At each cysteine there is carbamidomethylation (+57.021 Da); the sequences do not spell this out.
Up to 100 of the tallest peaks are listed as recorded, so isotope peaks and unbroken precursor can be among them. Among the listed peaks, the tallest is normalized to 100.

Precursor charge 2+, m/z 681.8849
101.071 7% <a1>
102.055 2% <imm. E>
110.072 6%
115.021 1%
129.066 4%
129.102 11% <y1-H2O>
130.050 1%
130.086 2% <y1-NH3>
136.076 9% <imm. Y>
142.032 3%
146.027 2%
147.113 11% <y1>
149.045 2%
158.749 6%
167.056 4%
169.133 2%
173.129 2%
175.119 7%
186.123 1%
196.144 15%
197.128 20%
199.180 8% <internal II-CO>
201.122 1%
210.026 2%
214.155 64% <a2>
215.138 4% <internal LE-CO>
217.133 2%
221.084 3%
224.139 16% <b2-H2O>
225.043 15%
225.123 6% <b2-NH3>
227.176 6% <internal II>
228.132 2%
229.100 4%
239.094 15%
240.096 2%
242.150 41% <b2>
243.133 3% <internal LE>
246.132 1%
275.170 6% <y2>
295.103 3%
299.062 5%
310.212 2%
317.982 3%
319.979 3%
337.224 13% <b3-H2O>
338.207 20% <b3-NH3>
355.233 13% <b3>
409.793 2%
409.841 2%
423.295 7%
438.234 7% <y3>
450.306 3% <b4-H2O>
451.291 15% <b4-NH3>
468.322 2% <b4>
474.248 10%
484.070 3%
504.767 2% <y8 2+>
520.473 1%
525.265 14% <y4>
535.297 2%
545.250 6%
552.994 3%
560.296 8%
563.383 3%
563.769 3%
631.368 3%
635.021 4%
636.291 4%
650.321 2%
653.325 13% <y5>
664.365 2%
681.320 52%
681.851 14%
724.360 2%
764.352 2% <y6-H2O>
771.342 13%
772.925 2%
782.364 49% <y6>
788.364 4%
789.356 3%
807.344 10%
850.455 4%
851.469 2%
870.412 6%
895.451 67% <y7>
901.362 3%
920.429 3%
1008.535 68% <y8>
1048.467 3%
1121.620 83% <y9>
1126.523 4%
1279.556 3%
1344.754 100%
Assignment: QIILLEQSYQK - 99%
Matched intensity: 57% | Bonds covered: 9 of 10 | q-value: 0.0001 | From protein: Intermembrane lipid transfer protein VPS13C (VPS13C, Q709C8) | Organism: Homo sapiens | Measured neutral mass: 1361.755 Da | Order not fixed by the main ion series: Q1-I2

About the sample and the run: Biological source: Homo sapiens. Recorded for this sample: strain: HCT116; material: cells; treatment: DSP crosslinking; extract: immunoprecipitation, on-bead tryptic digest. Peptides were produced with trypsin as the protease. The instrument used was Q Exactive Plus. The peak lists were processed by MaxQuant, which moves fragments of known charge to their 1+ m/z.